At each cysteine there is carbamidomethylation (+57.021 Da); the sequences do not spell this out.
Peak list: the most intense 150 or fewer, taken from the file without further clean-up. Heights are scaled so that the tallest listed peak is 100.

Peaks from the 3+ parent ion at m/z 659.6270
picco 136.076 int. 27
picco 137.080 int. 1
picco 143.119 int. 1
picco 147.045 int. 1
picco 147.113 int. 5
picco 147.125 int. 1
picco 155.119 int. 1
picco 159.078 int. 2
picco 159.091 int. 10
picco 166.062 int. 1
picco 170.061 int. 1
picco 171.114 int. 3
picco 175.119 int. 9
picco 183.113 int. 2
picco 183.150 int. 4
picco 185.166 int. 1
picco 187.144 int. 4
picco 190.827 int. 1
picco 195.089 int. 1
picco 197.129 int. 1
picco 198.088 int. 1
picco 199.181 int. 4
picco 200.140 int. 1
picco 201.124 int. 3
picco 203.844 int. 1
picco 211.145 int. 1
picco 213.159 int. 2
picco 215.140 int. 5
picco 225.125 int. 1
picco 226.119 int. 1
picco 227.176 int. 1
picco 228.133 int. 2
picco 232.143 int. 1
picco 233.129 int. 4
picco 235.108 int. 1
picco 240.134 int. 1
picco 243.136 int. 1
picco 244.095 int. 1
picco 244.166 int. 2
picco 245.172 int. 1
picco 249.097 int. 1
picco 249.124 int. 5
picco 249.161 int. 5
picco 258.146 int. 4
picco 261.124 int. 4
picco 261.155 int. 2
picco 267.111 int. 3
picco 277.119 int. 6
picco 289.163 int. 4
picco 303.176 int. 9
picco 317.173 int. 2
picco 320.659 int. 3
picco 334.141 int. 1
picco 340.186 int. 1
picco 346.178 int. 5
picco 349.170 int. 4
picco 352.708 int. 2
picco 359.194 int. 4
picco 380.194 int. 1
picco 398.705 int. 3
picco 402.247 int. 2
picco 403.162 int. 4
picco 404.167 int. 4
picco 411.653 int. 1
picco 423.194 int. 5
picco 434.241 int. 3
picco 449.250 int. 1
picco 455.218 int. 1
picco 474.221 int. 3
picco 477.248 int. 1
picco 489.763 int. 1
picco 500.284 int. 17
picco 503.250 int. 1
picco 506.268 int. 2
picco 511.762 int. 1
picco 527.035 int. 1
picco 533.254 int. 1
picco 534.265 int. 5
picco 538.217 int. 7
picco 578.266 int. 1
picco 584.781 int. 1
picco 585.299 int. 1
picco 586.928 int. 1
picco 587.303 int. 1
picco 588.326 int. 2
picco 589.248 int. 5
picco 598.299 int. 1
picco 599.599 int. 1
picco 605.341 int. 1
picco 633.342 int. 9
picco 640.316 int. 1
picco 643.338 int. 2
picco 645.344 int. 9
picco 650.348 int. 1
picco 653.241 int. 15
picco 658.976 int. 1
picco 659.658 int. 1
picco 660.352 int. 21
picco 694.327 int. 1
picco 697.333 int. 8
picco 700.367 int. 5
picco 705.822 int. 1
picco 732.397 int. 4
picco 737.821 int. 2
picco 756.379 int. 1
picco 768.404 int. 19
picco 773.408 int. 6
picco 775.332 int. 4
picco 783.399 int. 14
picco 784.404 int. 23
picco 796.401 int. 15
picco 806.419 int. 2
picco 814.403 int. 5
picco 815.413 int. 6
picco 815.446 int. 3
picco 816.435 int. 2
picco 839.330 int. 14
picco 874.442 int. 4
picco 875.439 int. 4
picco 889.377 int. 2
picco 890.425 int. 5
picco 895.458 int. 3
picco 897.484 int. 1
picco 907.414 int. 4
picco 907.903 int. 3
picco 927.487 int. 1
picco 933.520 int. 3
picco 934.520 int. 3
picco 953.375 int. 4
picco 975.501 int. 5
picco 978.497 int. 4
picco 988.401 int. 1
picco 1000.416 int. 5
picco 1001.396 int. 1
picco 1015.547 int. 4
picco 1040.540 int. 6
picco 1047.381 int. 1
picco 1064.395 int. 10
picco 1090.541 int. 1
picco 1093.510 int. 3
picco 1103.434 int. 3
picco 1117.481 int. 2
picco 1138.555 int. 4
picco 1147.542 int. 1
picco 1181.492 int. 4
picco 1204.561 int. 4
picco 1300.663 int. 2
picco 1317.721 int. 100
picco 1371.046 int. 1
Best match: ITMTSDSDSWRGSGYTGR (90%)
Mods: none | Theoretical neutral mass: 1975.8694 Da | Precursor mass error: -5.2 ppm | Share of listed intensity explained: 13% | Taxon: Sordaria macrospora | Precursor neutral mass: 1975.859 Da
What each peak is: 136.076 is Imm-Y, 137.080 is Imm-Y iso1, 159.091 is Imm-W, 175.119 is y1, 187.144 is a2, 197.129 is b2-18, 215.140 is b2, 232.143 is y2, 320.659 is y6(2+), 346.178 is b3, 349.170 is y7(2+), 506.268 is a5, 534.265 is b5, 640.316 is y6, 697.333 is y7

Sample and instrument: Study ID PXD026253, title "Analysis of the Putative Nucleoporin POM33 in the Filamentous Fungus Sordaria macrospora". This one is from Sordaria macrospora. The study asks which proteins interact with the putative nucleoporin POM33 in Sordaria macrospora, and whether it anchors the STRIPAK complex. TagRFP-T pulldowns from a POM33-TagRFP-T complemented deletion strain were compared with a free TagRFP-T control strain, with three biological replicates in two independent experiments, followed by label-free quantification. Experimental condition: material: mycelium; medium: biomalt maize medium (BMM), liquid; time: 3 days growth; extract: anti-TagRFP-T pulldown, in-gel tryptic digest. Cleavage enzyme: trypsin. Data acquired on Q Exactive HF. Peaks come from MaxQuant's processed lists, in which most multiply charged fragments are given as 1+.